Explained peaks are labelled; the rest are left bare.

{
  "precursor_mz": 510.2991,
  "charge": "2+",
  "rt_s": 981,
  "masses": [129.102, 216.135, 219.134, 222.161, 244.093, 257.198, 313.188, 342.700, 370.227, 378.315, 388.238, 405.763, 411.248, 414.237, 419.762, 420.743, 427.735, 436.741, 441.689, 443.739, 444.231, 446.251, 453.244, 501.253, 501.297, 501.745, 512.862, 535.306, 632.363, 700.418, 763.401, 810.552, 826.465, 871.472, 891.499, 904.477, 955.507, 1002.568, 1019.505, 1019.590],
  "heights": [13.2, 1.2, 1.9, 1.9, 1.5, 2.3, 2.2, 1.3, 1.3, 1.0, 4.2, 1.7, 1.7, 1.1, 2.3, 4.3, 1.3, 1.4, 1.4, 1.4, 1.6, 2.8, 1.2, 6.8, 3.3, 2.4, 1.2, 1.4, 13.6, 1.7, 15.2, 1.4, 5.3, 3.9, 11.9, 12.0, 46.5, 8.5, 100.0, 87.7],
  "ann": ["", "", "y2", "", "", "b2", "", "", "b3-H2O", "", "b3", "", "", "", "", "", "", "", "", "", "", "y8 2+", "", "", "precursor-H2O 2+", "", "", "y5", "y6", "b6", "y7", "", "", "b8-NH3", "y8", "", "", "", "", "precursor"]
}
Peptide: KKMPSKTSL
Chance of being right: 99%
Elemental formula: C44H82N12O13S
Calculated mass: 1018.5845 Da
Matched intensity: 40%
Bond coverage: 6 of 8
Source protein: Cytoskeleton-associated protein 5 (CKAP5, Q14008)
Protein's organism: Homo sapiens

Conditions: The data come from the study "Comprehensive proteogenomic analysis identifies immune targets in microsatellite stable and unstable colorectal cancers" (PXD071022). Organism: Homo sapiens. Conditions of this sample: material: primary tumor tissue (colon); clinical group: colorectal adenocarcinoma; extract: HLA class I peptides (W6/32 immunoprecipitation). Which protease was used? None; the peptides were measured undigested. Instrument | Orbitrap Ascend.